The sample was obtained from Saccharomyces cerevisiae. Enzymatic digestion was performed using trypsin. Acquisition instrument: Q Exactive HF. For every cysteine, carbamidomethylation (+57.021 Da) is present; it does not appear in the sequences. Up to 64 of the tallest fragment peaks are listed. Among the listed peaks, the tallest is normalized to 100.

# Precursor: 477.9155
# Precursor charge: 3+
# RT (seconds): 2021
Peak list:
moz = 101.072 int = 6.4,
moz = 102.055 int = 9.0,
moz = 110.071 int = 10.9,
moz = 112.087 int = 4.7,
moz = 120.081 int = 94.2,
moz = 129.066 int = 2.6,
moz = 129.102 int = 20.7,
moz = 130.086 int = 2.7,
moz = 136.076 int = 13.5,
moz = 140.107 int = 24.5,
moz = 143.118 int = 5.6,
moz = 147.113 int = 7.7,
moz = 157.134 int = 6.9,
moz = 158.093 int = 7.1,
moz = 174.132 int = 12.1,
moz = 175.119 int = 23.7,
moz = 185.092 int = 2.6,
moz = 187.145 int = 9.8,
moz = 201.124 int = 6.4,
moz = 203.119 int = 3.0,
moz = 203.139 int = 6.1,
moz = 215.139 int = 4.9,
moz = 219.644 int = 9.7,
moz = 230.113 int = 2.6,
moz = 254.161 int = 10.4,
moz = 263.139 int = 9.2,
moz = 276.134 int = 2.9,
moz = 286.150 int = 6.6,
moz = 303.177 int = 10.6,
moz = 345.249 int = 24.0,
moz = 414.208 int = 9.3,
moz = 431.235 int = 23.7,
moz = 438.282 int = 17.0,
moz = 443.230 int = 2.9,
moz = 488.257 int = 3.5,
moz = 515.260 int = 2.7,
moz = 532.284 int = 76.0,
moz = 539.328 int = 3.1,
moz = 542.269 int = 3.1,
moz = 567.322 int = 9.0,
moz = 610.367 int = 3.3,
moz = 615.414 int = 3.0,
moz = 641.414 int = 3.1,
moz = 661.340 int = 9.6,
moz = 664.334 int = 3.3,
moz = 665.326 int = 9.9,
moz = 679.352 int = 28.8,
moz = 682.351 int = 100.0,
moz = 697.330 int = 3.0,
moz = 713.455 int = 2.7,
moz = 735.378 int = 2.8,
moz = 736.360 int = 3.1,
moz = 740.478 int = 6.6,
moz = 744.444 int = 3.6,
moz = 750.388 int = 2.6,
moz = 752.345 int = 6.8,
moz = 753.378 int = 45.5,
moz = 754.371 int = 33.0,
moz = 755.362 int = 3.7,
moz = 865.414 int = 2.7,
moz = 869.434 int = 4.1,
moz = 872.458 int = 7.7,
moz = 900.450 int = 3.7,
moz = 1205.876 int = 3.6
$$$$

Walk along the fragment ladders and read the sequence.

The precursor ion (m/z 477.9155, charge 3+) has a neutral mass of 1430.725 Da.

The y ladder begins at 19.018 (water plus a proton) and is read from the C-terminus:
y1 175.119: +156.101 = R
y2 303.177: +128.058 = Q
y3 431.235: +128.058 = Q
y4 532.284: +101.049 = T
y5 679.352: +147.068 = F
y6 750.388: +71.036 = A
y7 865.414: +115.026 = D
Subtracting the last y ion from MH+: 566.32 = a gap that this step does not resolve

From the N-terminus, the b series, with one proton (1.007) as its origin:
b2 254.161: +253.154 = a gap consistent with P + R
b? 438.282: +184.121 = a gap consistent with A + L/I
b? 567.322: +129.040 = E
b? 682.351: +115.029 = D
b? 900.450: +218.099 = a gap consistent with A + F

What the steps support is (253.154 Da)(184.121 Da)EDAFTQQR; they leave the rest open.

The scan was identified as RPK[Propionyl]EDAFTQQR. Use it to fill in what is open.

Gap 253.154 -> RP (253.154)
Gap 184.121 -> K[Propionyl] (184.121)
Its calculated mass is 1430.727 Da, and the precursor gives 1430.725.

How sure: strong, 90%
Interpreted peaks: {"682.351": "b5", "120.081": "immonium F", "532.284": "y4", "679.352": "y5", "431.235": "y3", "175.119": "y1", "438.282": "b3", "303.177": "y2", "254.161": "b2", "665.326": "b5-NH3", "219.644": "b3(2+)", "661.340": "y5-H2O", "414.208": "y3-NH3", "567.322": "b4", "102.055": "immonium E", "872.458": "a7", "158.093": "y1-NH3", "286.150": "y2-NH3", "101.072": "immonium Q", "112.087": "immonium R-NH3", "900.450": "b7", "664.334": "b5-H2O", "539.328": "a4", "736.360": "b6-NH3", "735.378": "b6-H2O", "515.260": "y4-NH3", "865.414": "y7", "750.388": "y6", "230.113": "int TQ"}